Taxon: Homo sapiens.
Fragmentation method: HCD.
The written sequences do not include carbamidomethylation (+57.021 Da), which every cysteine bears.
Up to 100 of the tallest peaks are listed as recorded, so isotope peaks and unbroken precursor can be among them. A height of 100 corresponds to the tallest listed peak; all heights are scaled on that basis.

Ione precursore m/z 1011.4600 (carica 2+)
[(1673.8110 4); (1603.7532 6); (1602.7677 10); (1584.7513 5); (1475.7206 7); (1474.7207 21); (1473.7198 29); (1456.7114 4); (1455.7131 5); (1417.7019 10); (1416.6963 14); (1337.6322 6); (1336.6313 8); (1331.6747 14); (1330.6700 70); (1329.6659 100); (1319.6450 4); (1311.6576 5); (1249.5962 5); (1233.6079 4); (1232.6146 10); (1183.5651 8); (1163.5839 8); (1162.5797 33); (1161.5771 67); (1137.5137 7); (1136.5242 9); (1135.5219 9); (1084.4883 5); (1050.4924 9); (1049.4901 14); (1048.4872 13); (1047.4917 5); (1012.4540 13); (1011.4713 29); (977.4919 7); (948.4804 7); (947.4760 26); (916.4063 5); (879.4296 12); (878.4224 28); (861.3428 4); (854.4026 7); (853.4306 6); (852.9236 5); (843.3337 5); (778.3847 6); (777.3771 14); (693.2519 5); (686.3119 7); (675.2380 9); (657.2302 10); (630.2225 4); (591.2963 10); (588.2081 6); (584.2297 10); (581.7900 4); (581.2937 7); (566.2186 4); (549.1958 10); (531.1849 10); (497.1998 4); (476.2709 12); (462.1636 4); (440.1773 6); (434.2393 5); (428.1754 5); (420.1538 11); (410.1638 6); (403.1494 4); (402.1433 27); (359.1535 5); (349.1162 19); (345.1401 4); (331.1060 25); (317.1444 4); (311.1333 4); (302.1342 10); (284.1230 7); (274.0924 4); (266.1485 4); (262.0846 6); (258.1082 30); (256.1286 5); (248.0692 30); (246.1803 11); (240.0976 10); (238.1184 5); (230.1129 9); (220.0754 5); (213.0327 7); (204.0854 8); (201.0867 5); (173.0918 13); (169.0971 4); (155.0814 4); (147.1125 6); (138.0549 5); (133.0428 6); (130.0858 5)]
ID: SCTAEGSPAPSVTWDTEVK
Probability: 99%
Other possibilities: none found
PTMs: only the fixed ones
Calculated monoisotopic mass: 2020.9048 Da
Share of listed intensity explained: 74%
Bond coverage: 15 of 18
Protein match: Nectin-4 (NECTIN4, Q96NY8)
Residues: 170-188
Organism: Homo sapiens
Precursor neutral mass: 2020.905 Da
Peak identities: y1 +K (147.1125), y2 +V (246.1803), y4 +TE (476.2709), y5 +D (591.2963), y6 +W (777.3771), y7 +T (878.4224), y8 +V (977.4919), y10 +PS (1161.5771), y10++ (581.2937), y11 +A (1232.6146), y12 +P (1329.6659), y13 +S (1416.6963), y14 +G (1473.7198), y15 +E (1602.7677), y16 +A (1673.8110), b2 +SC (248.0692), b3 +T (349.1162), b4 +A (420.1538), b5 +E (549.1958), b7 +GS (693.2519), b9 +PA (861.3428), y1-NH3 (130.0858), y9-NH3 (1047.4917), y12-H2O (1311.6576), y14-H2O (1455.7131), y15-H2O (1584.7513), b3-H2O (331.1060), b4-H2O (402.1433), b5-H2O (531.1849), b6-H2O (588.2081), b7-H2O (675.2380), b9-H2O (843.3337), a2 (220.0754), TA-H2O internal (155.0814), PA internal (169.0971), TA internal (173.0918), AE internal (201.0867), SPA-H2O internal (238.1184), AEG-H2O internal (240.0976), SPA internal (256.1286), AEG internal (258.1082), CT internal (262.0846), PAP internal (266.1485), TAE-H2O internal (284.1230), TAE internal (302.1342), AEGS internal (345.1401), TAEG internal (359.1535), CTAE internal (462.1636), PSVTWD internal (686.3119), immonium C(cam) (133.0428), b4-H2O iso1 (403.1494), y10++ iso1 (581.7900), y6 iso1 (778.3847), y7 iso1 (879.4296), y10 iso1 (1162.5797), y10 iso2 (1163.5839), y11 iso1 (1233.6079), y12 iso1 (1330.6700), y12 iso2 (1331.6747), y13 iso1 (1417.7019), y14-H2O iso1 (1456.7114), y14 iso1 (1474.7207), y14 iso2 (1475.7206)